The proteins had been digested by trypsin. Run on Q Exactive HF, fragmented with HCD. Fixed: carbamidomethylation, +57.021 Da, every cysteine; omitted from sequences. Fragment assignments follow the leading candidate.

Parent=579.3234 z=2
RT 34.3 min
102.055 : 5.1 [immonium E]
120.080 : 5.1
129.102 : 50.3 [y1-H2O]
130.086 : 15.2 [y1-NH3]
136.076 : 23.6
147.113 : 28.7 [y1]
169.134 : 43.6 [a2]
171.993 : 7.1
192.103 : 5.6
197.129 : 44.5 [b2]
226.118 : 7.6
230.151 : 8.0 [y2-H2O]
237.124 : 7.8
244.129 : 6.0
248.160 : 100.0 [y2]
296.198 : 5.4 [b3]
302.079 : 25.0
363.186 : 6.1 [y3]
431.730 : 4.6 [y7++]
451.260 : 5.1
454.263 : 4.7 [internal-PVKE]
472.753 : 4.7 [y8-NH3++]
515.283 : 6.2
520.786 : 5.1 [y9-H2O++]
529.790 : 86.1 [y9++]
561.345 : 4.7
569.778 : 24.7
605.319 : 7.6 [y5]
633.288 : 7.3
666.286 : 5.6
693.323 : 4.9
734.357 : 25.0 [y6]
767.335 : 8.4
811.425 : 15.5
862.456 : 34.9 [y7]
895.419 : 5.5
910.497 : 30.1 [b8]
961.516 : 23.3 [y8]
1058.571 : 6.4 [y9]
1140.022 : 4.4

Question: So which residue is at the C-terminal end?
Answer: Lysine, K.

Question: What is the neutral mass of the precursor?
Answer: 1156.632 Da, obtained as 2 × (m/z − 1.00728).

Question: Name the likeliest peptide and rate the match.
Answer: VPVKEIEDTK
Match confidence: 0.99